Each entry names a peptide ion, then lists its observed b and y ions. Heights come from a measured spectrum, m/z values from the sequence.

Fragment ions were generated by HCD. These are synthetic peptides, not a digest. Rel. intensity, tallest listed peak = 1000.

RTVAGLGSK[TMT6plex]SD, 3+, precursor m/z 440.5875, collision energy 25
134.045 / 150 y1
221.077 / 410 y2
299.687 / 80 b6^2
361.698 / 60 y5^2
428.262 / 80 b4
485.283 / 1000 b5
550.343 / 990 b9^2
578.335 / 220 y3
593.859 / 80 b10^2
598.367 / 270 b6
655.389 / 170 b7
665.367 / 170 y4
722.388 / 330 y5

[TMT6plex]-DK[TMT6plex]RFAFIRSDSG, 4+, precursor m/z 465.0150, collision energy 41
163.071 / 310 y2
278.098 / 10 y3
286.857 / 350 b3^3
335.880 / 70 b4^3
345.197 / 1000 b1
351.731 / 300 b2^2
359.559 / 120 b5^3
365.130 / 10 y4
408.582 / 280 b6^3
429.782 / 30 b3^2
446.276 / 240 b7^3
498.310 / 40 b8^3
504.954 / 610 y11^3
521.231 / 170 y5
527.321 / 50 b9^3
538.834 / 30 b5^2
565.663 / 30 b10^3
612.369 / 160 b6^2
634.315 / 250 y6
668.911 / 40 b7^2
781.384 / 240 y7
852.421 / 160 y8
999.489 / 110 y9

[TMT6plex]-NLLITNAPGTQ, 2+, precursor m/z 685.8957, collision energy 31
147.076 / 180 y1
248.124 / 160 y2
305.146 / 20 y3
402.198 / 1000 y4
457.297 / 100 b2
473.235 / 90 y5
570.381 / 350 b3
683.465 / 440 b4
784.513 / 180 b5
898.556 / 470 b6
969.593 / 980 b7
1123.667 / 20 b9
1224.715 / 40 b10

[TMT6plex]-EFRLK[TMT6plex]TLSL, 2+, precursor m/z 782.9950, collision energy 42
219.134 / 190 y2
359.213 / 970 b1
506.281 / 360 b2
566.866 / 220 b5^2
603.892 / 1000 y8^2
617.390 / 420 b6^2
662.382 / 510 b3
673.932 / 400 b7^2
717.448 / 390 b8^2
775.466 / 280 b4
790.524 / 280 y5
903.608 / 190 y6
1206.777 / 290 y8

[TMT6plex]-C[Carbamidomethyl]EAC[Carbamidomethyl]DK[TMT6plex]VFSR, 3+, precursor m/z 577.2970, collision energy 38
175.119 / 510 y1
262.151 / 100 y2
390.201 / 200 b1
409.219 / 120 y3
433.276 / 1000 y5^2
490.790 / 70 y6^2
508.288 / 60 y4
519.243 / 320 b2
570.805 / 60 y7^2
590.281 / 230 b3
606.324 / 310 y8^2
611.802 / 760 b6^2
661.336 / 510 b7^2
670.845 / 160 y9^2
734.870 / 250 b8^2
750.311 / 60 b4
778.386 / 370 b9^2
865.338 / 470 b5
865.546 / 40 y5
1340.683 / 10 y9

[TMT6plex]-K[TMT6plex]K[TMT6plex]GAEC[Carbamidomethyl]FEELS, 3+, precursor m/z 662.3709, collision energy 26
106.050 / 87 y1
219.134 / 304 y2
601.397 / 130 b5^2
681.413 / 87 b6^2
754.947 / 87 b7^2
819.468 / 348 b8^2
883.989 / 1000 b9^2
940.531 / 43 b10^2

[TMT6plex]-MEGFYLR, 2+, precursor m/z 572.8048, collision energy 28
175.119 / 1000 y1
288.203 / 40 y2
361.211 / 160 b1
451.266 / 30 y3
490.253 / 270 b2
547.275 / 60 b3
598.335 / 10 y4
655.356 / 190 y5
694.343 / 260 b4
784.399 / 80 y6
857.406 / 370 b5
970.491 / 250 b6

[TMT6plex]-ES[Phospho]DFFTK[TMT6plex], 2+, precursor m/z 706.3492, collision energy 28
359.213 / 560 b1
376.276 / 630 y1
477.323 / 480 y2
526.211 / 250 b2
624.392 / 450 y3
641.238 / 750 b3
771.460 / 1000 y4
788.307 / 130 b4
886.487 / 510 y5
935.375 / 130 b5
1053.486 / 80 y6